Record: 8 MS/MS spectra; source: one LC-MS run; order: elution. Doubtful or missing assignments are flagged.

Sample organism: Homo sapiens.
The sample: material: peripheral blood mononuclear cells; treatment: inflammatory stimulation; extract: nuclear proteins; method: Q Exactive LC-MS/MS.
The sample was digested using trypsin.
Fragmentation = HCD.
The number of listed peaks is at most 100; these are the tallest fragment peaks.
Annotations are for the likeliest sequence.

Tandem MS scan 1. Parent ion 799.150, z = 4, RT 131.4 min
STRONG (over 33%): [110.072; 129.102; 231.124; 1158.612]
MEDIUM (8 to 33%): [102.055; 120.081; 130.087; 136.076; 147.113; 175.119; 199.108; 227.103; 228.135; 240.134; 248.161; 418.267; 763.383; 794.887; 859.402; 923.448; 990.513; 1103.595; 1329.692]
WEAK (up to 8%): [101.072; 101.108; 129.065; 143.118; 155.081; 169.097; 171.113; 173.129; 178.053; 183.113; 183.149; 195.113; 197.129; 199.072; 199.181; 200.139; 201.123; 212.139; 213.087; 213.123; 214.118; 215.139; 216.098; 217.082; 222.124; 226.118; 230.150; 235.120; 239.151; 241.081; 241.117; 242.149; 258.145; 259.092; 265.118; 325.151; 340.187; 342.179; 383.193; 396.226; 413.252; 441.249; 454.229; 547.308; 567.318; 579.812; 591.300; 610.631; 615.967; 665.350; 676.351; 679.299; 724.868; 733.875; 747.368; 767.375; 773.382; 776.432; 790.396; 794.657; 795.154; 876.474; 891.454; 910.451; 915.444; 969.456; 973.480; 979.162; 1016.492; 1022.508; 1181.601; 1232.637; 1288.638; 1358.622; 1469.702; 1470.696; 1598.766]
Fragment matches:
y1: 147.11
y2: 248.16
y4: 418.27
y5: 547.31
y6: 676.35
y7: 763.38
y8: 876.47
y9: 990.51
y10: 1103.60
y11: 1232.64
y12: 1329.69
y12(2+): 665.35
y13(2+): 733.88
y24(3+): 979.16
b2: 258.15
b5: 679.30
b11: 1470.70
b12: 1598.77
y1-H2O: 129.10
y1-NH3: 130.09
y4-NH3(2+): 201.12
y9-NH3: 973.48
y13-H2O(2+): 724.87
b2-H2O: 240.13
b2-NH3: 241.12
b14-H2O(2+): 923.45
a1: 101.11
a2: 230.15
int. PEL: 340.19
int. PELN: 454.23
int. PELNI: 567.32
imm(Q): 101.07
imm(E): 102.06
imm(H): 110.07
imm(Y): 136.08
Sequence: KEYEEIMRDYIQKHPELNISEEGITK isolated at M+1 (45%); else KEYEEIMRDYIQ(+0.98)KHPELNISEEGITK (40%)
Either deamidation, or the instrument picked a heavier isotope.

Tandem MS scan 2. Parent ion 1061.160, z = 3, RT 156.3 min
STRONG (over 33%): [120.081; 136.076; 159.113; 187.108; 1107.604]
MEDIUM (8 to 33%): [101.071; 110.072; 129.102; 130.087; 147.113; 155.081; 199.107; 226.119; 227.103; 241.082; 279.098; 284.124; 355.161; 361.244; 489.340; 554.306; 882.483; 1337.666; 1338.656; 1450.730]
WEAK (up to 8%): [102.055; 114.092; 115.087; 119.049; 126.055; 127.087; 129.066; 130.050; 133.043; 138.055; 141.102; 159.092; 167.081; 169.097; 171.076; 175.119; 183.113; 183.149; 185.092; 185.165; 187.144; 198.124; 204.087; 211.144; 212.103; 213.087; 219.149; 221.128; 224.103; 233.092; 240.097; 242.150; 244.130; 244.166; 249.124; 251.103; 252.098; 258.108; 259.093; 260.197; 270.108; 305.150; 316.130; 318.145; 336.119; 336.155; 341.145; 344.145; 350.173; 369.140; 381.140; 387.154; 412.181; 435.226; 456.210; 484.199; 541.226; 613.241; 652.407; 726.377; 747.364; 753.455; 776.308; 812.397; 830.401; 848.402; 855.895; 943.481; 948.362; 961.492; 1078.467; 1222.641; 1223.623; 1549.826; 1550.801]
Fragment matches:
y1: 147.11
y2: 260.20
y3: 361.24
y4: 489.34
y5: 652.41
y6: 753.46
y7: 882.48
y9: 1107.60
y9(2+): 554.31
y10: 1222.64
y11: 1337.67
y12: 1450.73
y13: 1549.83
b2: 187.11
b3: 350.17
y1-H2O: 129.10
y1-NH3: 130.09
b2-H2O: 169.10
a2: 159.11
int. GP-CO: 127.09
int. GP: 155.08
int. DP-CO: 185.09
int. PQ-CO: 198.12
int. PE-CO: 199.11
int. DP: 213.09
int. TF-CO: 221.13
int. PQ: 226.12
int. PE: 227.10
int. YS-H2O: 233.09
int. EQ-H2O: 240.10
int. EE-H2O: 241.08
int. TF: 249.12
int. YS: 251.10
int. EQ: 258.11
int. EE: 259.09
int. DGP: 270.11
int. YD: 279.10
int. GPE: 284.12
int. STF-H2O: 318.15
int. YDG: 336.12
int. STF: 336.16
int. DPQ: 341.15
int. IDD: 344.15
int. PEQ: 355.16
int. EQE-H2O: 369.14
int. EQE: 387.15
int. GPEQ: 412.18
int. STFV: 435.23
int. PQET: 456.21
int. PQETYK: 747.36
int. PEQEEY: 776.31
imm(Q): 101.07
imm(E): 102.06
imm(F): 120.08
imm(Y): 136.08
Sequence: SVYDGPEQEEYSTFVIDDPQETYKTLK (99%)

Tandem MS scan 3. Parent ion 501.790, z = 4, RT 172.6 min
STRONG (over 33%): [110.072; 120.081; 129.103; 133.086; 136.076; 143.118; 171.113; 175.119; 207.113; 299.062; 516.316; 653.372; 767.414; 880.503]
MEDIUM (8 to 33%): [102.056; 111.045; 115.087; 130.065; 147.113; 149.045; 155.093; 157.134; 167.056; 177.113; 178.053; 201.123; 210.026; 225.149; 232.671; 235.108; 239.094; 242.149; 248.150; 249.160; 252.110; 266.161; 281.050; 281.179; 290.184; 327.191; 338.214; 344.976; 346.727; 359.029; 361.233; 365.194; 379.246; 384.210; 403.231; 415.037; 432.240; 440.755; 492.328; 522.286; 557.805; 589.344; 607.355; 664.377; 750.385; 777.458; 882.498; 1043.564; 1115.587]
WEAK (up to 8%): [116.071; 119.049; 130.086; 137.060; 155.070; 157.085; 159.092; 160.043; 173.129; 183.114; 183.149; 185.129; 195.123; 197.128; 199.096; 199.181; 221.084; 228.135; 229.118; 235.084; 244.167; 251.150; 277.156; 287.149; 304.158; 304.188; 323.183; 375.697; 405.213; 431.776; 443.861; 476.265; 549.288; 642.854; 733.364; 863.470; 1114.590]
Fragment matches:
y1: 175.12
y2: 304.16
y3: 403.23
y4: 516.32
y5: 653.37
y5(2+): 327.19
y6: 767.41
y6(2+): 384.21
y7: 880.50
y7(2+): 440.76
y8: 1043.56
y8(2+): 522.29
y9: 1114.59
y9(2+): 557.81
y11(2+): 642.85
b2: 266.16
b3: 379.25
b4: 492.33
b5: 607.36
b7: 777.46
y6-NH3: 750.39
y6-NH3(2+): 375.70
y7-NH3: 863.47
y7-NH3(2+): 432.24
y9-NH3(2+): 549.29
b2-H2O: 248.15
b3-H2O: 361.23
b5-H2O: 589.34
int. IG-CO: 143.12
int. LA-CO: 157.13
int. IG: 171.11
int. LA: 185.13
int. LD-CO: 201.12
int. AY-CO: 207.11
int. IN: 228.14
int. LD: 229.12
int. AY: 235.11
int. GLA: 242.15
int. YI-CO: 249.16
int. HL: 251.15
int. NH: 252.11
int. YI: 277.16
int. INH: 365.19
int. GLAY: 405.21
imm(E): 102.06
imm(H): 110.07
imm(Y): 136.08
y9+i: 1115.59
Sequence: HKILDIGLAYINHLVER (99%)

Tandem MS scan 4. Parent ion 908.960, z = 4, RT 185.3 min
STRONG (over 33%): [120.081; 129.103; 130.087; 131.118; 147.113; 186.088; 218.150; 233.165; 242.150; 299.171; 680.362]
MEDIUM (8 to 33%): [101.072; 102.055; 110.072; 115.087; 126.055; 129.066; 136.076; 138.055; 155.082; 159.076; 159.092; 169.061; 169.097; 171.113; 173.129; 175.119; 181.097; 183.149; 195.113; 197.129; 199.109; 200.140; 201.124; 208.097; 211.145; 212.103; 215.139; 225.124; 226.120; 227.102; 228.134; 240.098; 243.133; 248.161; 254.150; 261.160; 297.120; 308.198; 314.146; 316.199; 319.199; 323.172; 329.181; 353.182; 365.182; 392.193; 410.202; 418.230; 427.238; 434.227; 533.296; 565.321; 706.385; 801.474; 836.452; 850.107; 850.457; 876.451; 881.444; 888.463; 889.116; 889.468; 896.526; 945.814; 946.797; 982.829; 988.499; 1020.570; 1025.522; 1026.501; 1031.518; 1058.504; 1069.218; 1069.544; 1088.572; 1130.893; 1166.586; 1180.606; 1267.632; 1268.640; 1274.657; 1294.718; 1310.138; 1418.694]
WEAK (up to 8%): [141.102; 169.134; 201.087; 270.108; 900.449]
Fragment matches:
y1: 147.11
y2: 218.15
y4: 418.23
y12(2+): 565.32
y17(2+): 889.47
y20(2+): 1088.57
y24(2+): 1274.66
y24(3+): 850.11
y25(3+): 888.46
y27(3+): 945.81
y28(3+): 988.50
y29(3+): 1031.52
y30(3+): 1069.22
y32(3+): 1130.89
b2: 242.15
b3: 299.17
b4: 427.24
y1-H2O: 129.10
y1-NH3: 130.09
y2-H2O: 200.14
y2-NH3: 201.12
y3-H2O: 329.18
b2-NH3: 225.12
b4-NH3: 410.20
int. QGQ: 314.15
imm(Q): 101.07
imm(E): 102.06
imm(Y): 136.08
y30(3+)+i: 1069.54
Sequence: LQGQLEQGDDTAAERLEKVYEELRATGAAAAEAK isolated at M+1 (85%)

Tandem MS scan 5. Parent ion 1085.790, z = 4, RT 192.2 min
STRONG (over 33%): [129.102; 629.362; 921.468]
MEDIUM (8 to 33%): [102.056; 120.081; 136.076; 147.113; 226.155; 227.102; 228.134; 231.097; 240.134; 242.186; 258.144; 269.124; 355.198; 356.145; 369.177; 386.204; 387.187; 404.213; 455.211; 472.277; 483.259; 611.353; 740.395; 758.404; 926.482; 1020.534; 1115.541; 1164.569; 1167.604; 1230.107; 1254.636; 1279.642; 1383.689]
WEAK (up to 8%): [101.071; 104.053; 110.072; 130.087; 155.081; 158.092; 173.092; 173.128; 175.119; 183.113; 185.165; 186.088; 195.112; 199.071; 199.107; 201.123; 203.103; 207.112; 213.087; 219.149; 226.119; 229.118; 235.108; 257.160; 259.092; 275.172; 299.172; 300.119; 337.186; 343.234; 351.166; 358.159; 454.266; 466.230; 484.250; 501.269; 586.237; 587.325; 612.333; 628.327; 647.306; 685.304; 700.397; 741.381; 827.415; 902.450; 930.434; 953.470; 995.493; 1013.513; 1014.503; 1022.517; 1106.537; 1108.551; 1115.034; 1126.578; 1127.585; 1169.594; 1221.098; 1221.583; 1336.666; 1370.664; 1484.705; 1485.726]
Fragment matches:
y1: 147.11
y2: 275.17
y3: 404.21
y5: 629.36
y6: 758.40
y7: 921.47
y8: 1020.53
y9: 1167.60
y10: 1254.64
y11: 1383.69
y26(2+): 1485.73
b2: 242.19
b3: 343.23
b4: 472.28
b7: 827.42
b8: 926.48
b9: 1013.51
b11(2+): 628.33
b12: 1370.66
b20(2+): 1115.03
b21(2+): 1164.57
b22(2+): 1230.11
b23(2+): 1279.64
y1-H2O: 129.10
y1-NH3: 130.09
y2-H2O: 257.16
y2-NH3: 258.14
y3-H2O: 386.20
y3-NH3: 387.19
y5-H2O: 611.35
y5-NH3: 612.33
y6-H2O: 740.40
y6-NH3: 741.38
b4-H2O: 454.27
b9-H2O: 995.49
b20-NH3(2+): 1106.54
b22-H2O(2+): 1221.10
b22-NH3(2+): 1221.58
int. AT-H2O: 155.08
int. NA-CO: 158.09
int. AT: 173.09
int. SI-CO: 173.13
int. SI-H2O: 183.11
int. NA: 186.09
int. EP-CO: 199.11
int. SI: 201.12
int. TE-CO: 203.10
int. SF-CO: 207.11
int. TE-H2O: 213.09
int. PK: 226.16
int. EP: 227.10
int. LN: 228.13
int. EV: 229.12
int. TE: 231.10
int. SF: 235.11
int. EE: 259.09
int. LNA: 299.17
int. EPK-H2O: 337.19
int. EPK: 355.20
int. EPE: 356.15
int. EEV: 358.16
int. PEEV: 455.21
int. PKEQ: 483.26
imm(Q): 101.07
imm(E): 102.06
imm(M): 104.05
imm(F): 120.08
imm(Y): 136.08
b20(2+)+i: 1115.54
Sequence: LKTEPEEVSIEDSAQSDLKEVMVLNATESFVYEPKEQK (99%)

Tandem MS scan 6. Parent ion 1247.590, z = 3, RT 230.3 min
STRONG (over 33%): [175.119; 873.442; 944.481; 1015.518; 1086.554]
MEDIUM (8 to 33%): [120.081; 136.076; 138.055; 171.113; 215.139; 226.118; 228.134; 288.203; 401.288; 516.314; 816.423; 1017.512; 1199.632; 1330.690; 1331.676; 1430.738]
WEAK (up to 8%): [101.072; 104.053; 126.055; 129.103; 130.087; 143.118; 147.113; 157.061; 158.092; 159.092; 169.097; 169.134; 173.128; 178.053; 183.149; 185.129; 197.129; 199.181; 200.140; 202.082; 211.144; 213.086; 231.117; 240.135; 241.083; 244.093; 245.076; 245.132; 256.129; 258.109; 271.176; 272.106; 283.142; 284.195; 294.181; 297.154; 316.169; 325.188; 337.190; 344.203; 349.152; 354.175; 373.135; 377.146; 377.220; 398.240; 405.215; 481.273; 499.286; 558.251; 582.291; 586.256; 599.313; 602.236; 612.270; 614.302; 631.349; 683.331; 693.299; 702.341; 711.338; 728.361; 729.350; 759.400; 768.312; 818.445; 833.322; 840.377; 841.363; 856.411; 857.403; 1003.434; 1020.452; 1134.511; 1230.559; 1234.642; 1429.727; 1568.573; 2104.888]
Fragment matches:
y1: 175.12
y2: 288.20
y3: 401.29
y4: 516.31
y5: 631.35
y6: 759.40
y7: 816.42
y8: 873.44
y9: 944.48
y10: 1015.52
y11: 1086.55
y12: 1199.63
y13: 1330.69
b2: 171.11
b3: 284.20
b4: 398.24
b6: 599.31
b7: 728.36
b8: 857.40
b9: 1020.45
b10: 1134.51
y1-NH3: 158.09
y2-NH3: 271.18
y4-NH3: 499.29
y8-NH3: 856.41
b6-NH3: 582.29
b7-NH3: 711.34
b8-NH3: 840.38
b9-NH3: 1003.43
b11-NH3: 1230.56
a2: 143.12
int. AL: 185.13
int. TL-H2O: 197.13
int. LN-CO: 200.14
int. NS: 202.08
int. TL: 215.14
int. LN: 228.13
int. VM: 231.12
int. NE: 244.09
int. ED: 245.08
int. ML: 245.13
int. QE: 258.11
int. MLA: 316.17
int. LVM: 344.20
int. NEE: 373.14
int. SGMT: 377.15
imm(Q): 101.07
imm(M): 104.05
imm(Y): 136.08
Sequence: VALNSNEEYNLDQEDSSGMTLVMLAAAGGQDDLLR isolated at M+1 (90%)

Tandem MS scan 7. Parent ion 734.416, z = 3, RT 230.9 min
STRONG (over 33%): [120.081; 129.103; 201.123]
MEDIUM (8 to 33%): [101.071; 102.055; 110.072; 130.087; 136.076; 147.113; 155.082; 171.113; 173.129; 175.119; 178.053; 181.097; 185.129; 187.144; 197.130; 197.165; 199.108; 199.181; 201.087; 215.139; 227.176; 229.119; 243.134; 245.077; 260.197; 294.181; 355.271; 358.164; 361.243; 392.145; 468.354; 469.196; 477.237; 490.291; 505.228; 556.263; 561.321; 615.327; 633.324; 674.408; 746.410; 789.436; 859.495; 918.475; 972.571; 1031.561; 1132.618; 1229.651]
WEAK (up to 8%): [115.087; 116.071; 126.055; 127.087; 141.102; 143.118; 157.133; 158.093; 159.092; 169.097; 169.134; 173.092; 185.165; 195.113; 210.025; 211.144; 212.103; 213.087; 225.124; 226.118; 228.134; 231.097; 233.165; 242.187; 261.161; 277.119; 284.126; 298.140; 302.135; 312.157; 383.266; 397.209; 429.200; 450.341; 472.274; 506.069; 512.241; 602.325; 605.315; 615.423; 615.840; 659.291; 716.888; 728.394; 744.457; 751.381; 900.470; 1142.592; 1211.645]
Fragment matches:
y1: 147.11
y2: 260.20
y3: 361.24
y4: 490.29
y5: 561.32
y6: 674.41
y7: 789.44
y8: 918.48
y9: 1031.56
y10: 1132.62
y11: 1229.65
y11(2+): 615.33
b2: 227.18
b3: 355.27
b4: 468.35
b5: 615.42
b6: 744.46
b7: 859.50
b8: 972.57
y1-H2O: 129.10
y1-NH3: 130.09
y2-H2O: 242.19
y4-H2O: 472.27
y8-H2O: 900.47
y11-H2O: 1211.65
b3-H2O(2+): 169.13
b4-H2O: 450.34
a2: 199.18
int. AET-H2O: 284.13
int. AET: 302.14
int. FED: 392.15
int. EDLA: 429.20
int. IFED: 505.23
int. PTLED: 556.26
imm(E): 102.06
imm(F): 120.08
Sequence: LIKIFEDIPTLEDLAETLK (99%)

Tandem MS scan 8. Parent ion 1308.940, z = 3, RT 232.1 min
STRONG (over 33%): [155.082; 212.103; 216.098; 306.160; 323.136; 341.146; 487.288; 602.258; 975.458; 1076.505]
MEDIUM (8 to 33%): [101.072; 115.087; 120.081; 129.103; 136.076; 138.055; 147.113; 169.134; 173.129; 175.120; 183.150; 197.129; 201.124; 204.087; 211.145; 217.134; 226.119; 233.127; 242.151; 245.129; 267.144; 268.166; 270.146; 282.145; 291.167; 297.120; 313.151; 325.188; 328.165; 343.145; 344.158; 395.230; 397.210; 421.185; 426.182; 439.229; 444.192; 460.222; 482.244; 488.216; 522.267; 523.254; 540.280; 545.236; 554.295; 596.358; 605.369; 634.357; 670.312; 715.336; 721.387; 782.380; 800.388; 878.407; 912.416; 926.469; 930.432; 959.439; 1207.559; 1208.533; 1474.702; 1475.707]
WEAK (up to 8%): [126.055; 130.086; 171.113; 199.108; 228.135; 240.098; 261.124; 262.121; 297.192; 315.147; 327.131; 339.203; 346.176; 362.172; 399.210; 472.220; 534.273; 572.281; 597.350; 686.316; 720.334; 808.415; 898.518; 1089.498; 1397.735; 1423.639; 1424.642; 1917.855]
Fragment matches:
y1: 175.12
y2: 306.16
y3: 421.19
y4: 534.27
y6: 720.33
y8: 878.41
y9: 975.46
y10: 1076.51
y11: 1207.56
y14: 1474.70
y19: 1917.86
y19(2+): 959.44
y21(2+): 1089.50
b3-H2O: 341.15
b4-H2O: 488.22
b5-H2O: 545.24
b6-H2O: 602.26
b7-H2O: 715.34
b9-H2O: 930.43
int. PGG: 212.10
int. GTG: 216.10
int. GGL: 228.14
int. FGG: 262.12
int. PGL: 268.17
int. NTP: 313.15
int. PGGL: 325.19
int. PGGM: 343.15
int. TPY-H2O: 344.16
int. TPY: 362.17
int. PGLM: 399.21
int. PGGLN: 439.23
int. PGGMT: 444.19
int. PYPGG: 472.22
int. PGGLNT: 540.28
imm(Q): 101.07
imm(F): 120.08
imm(Y): 136.08
y14+i: 1475.71
Sequence: Q(+0.98)TQFGGLNTPYPGGLNTPYPGGMTPGLMTPGTGELDMR (55%); else QTQFGGLN(+0.98)TPYPGGLNTPYPGGMTPGLMTPGTGELDMR (25%); else QTQFGGLNTPYPGGLN(+0.98)TPYPGGMTPGLMTPGTGELDMR (5%)
Too few site-determining ions to place the modification firmly.